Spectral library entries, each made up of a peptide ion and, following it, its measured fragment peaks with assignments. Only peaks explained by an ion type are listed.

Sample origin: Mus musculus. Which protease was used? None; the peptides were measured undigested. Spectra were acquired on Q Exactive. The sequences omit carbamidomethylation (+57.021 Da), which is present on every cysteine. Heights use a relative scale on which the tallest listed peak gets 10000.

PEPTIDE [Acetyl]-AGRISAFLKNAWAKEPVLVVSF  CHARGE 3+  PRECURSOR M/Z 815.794
'120.081': 2390 immonium F
'159.092': 991 immonium W
'159.112': 520 internal-VS-CO
'166.086': 2227 y1
'169.133': 1912 internal-PV-CO
'185.165': 792 internal-VL-CO
'187.107': 1656 internal-VS
'197.128': 2186 internal-PV
'213.159': 900 internal-VL
'253.118': 4573 y2
'310.212': 1779 internal-PVL
'327.175': 425 b3
'352.187': 539 y3
'409.280': 1020 internal-PVLV
'440.261': 414 b4
'527.293': 550 b5
'541.808': 426 b10-H2O²⁺
'542.306': 566 b10-H2O²⁺ 13C
'598.329': 1293 b6
'745.396': 2754 b7
'830.487': 988 a8
'858.481': 4712 b8
'986.576': 1359 b9
'1100.615': 1236 b10
'1171.655': 1956 b11
'1428.773': 1484 b13
'1667.893': 2264 b15-H2O
'1685.910': 4746 b15
'1782.948': 709 b16
'1854.033': 2147 a17
'1882.028': 4724 b17
'1967.124': 2020 a18
'1995.115': 7793 b18
'2077.171': 451 b19-NH3
'2094.180': 10000 b19
'2165.249': 1066 a20
'2193.249': 2047 b20
Match probability: 0.99

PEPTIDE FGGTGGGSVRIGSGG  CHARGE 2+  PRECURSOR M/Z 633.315
'120.081': 7988 immonium F
'205.097': 2776 b2
'262.117': 1620 b3
'345.152': 1053 b4-H2O
'546.300': 1394 y6
'645.372': 1234 y7
'732.402': 1157 y8
'789.418': 3025 y9
'846.439': 5259 y10
'903.460': 10000 y11
'1004.518': 1499 y12
'1043.527': 1958 y13-H2O
'1061.525': 1603 y13
'1118.543': 2446 y14
Match probability: 0.99

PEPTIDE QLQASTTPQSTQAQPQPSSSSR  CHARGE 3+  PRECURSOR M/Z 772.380
'101.071': 872 a1
'175.119': 168 y1
'189.087': 214 internal-ST
'198.123': 202 internal-PQ-CO
'200.103': 268 internal-QA
'214.155': 303 a2
'226.118': 2034 internal-PQ
'230.114': 286 internal-TQ
'242.150': 387 b2
'295.141': 199 internal-PQS-H2O
'310.652': 189 y6²⁺
'313.150': 264 internal-PQS
'328.162': 166 internal-QAQ
'349.186': 201 y3
'353.182': 983 b3-NH3
'370.209': 238 b3
'388.180': 167 internal-QAST
'424.219': 550 b4-NH3
'441.246': 155 b4
'511.254': 163 b5-NH3
'542.253': 319 internal-PQSTQ
'602.292': 170 y6-H2O
'603.268': 162 y6-NH3
'611.311': 190 b6-H2O
'613.289': 238 internal-PQSTQA
'620.299': 3594 y6
'712.359': 698 b7-H2O
'713.348': 281 b7-NH3
'730.366': 489 b7
'748.355': 209 y7
'828.390': 234 y8-NH3
'845.411': 10000 y8
'955.459': 882 y9-H2O
'956.436': 622 y9-NH3
'973.465': 774 y9
'1044.505': 1022 y10
'1172.544': 275 y11
'1324.644': 336 b13-H2O
'1585.734': 654 y15
Match probability: 0.99

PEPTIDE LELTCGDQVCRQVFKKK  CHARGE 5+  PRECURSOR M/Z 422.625
'101.071': 1437 immonium Q
'102.055': 1222 immonium E
'120.080': 3635 immonium F
'129.102': 10000 y1-H2O
'130.086': 1155 y1-NH3
'133.042': 2430 immonium C(cam)
'147.112': 1365 y1
'215.138': 3547 a2
'243.133': 5576 b2
'257.196': 664 y2-H2O
'275.207': 978 y2
'356.216': 1414 b3
'439.253': 756 b4-H2O
'457.263': 846 b4
'550.370': 854 y4
'1093.622': 3462 y8
'1192.692': 3652 y9
'1303.724': 3342 y10-NH3
'1320.745': 1637 y10
'1435.776': 950 y11
'1474.779': 1276 y12-H2O
'1492.789': 3806 y12
'1635.797': 1024 y13-NH3
Match probability: 0.99